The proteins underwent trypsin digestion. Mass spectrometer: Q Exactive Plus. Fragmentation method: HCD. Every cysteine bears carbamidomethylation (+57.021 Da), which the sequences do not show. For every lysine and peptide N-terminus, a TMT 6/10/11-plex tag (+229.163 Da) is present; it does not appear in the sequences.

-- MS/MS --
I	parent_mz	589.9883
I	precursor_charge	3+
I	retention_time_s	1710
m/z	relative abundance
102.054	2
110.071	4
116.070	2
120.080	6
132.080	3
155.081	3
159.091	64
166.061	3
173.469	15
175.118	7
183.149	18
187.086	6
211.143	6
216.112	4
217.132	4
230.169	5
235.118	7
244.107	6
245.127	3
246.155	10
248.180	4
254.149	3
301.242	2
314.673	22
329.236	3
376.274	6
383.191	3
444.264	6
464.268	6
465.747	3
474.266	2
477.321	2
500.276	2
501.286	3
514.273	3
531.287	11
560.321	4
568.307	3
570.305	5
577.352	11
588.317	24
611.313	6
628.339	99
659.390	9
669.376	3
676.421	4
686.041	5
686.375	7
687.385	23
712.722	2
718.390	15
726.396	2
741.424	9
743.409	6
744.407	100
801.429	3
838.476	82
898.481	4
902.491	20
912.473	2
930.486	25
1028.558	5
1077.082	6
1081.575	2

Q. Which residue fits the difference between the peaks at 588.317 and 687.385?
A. Difference 99.068, in line with valine (V) (residue mass 99.068).

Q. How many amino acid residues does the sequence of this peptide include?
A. Its length is 15 residues.

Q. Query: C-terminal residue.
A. The residue is arginine (R).

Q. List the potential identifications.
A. VDGSVGWPLPGVEAR
Reliability: 99%

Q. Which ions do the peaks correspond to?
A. 175.118: y1; 246.155: y2; 474.266: y4; 531.287: y5; 628.339: y6; 314.673: y6++; 741.424: y7; 838.476: y8; 1081.575: y10; 329.236: b1; 444.264: b2; 501.286: b3; 588.317: b4; 687.385: b5; 744.407: b6; 930.486: b7; 611.313: y6-NH3; 570.305: b4-H2O; 669.376: b5-H2O; 726.396: b6-H2O; 912.473: b7-H2O; 301.242: a1; 560.321: a4; 659.390: a5; 902.491: a7; 155.081: PG internal; 183.149: PL-CO internal; 211.143: PL internal; 216.112: GW-CO internal; 244.107: GW internal; 254.149: PGV internal; 383.191: PGVE internal; 102.054: imm E; 159.091: imm W; 230.169: whole tag

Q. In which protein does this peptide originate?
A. Uncharacterized protein (CTHT_0058440, G0SCU3, Chaetomium thermophilum), residues 350 to 364.

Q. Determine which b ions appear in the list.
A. b1, b2, b3, b4, b5, b6 and b7.

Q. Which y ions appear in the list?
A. y1, y2, y4, y5, y6, y7, y8 and y10.